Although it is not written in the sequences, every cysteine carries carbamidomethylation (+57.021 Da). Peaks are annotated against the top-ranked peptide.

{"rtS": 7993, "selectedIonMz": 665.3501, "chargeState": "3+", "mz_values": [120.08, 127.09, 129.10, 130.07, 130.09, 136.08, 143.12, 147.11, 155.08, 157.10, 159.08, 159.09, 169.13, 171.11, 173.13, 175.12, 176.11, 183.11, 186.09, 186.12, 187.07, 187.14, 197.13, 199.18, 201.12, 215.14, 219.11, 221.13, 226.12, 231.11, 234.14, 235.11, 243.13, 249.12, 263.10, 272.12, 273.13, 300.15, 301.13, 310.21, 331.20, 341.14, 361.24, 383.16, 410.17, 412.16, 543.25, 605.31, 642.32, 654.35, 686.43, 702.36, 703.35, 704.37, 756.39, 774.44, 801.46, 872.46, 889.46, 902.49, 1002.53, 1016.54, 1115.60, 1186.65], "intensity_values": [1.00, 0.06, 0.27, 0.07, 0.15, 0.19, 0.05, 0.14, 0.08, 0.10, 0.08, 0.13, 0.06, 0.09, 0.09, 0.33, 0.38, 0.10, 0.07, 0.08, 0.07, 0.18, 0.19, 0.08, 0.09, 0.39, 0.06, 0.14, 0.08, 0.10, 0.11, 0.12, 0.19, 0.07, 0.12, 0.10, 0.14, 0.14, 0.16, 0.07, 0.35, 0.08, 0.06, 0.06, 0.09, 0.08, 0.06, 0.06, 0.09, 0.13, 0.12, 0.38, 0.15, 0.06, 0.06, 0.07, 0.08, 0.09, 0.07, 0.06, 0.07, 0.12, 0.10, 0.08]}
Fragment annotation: 120.08 -> F immonium; 129.10 -> y1-H2O; 130.09 -> y1-NH3; 147.11 -> y1; 215.14 -> a2; 243.13 -> b2; 272.12 -> internal GVD; 300.15 -> b3; 410.17 -> internal DFF; 686.43 -> y6; 801.46 -> y7; 902.49 -> y8; 1016.54 -> y9; 1115.60 -> y10; 1186.65 -> y11
Top candidate: IEGVDFFAVNTDAQALRK
Confidence: 99%
Mods: none | Chemical formula: C89H140N24O28 | Theoretical neutral mass: 1993.0269 Da | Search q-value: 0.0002 | From protein: Cell division protein FtsZ (ftsZ, B4F106) | Location: 34-51 | Protein's organism: Proteus mirabilis | Measured neutral mass: 1993.028 Da | Residues the ladder does not order: I1-E2, V4-F7, A13-R17
Further peaks fit a co-eluting peptide: HYEIVFM[+15.9949]VHPDQSEQVPGMIER (4+, m/z 665.07): 175.12 -> y1; 301.13 -> b2; 543.25 -> b4; 605.31 -> y5; 642.32 -> b5; 702.36 -> y6

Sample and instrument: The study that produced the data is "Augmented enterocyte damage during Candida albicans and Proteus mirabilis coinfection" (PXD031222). Organisms in this study: Candida albicans and Proteus mirabilis HI4320. Sample details: strain: HI4320; medium: KBM cell culture medium; treatment: none (unconditioned medium); time: 5 h. Enzymatic digestion was performed using trypsin. The experiment used Q Exactive HF as its mass spectrometer.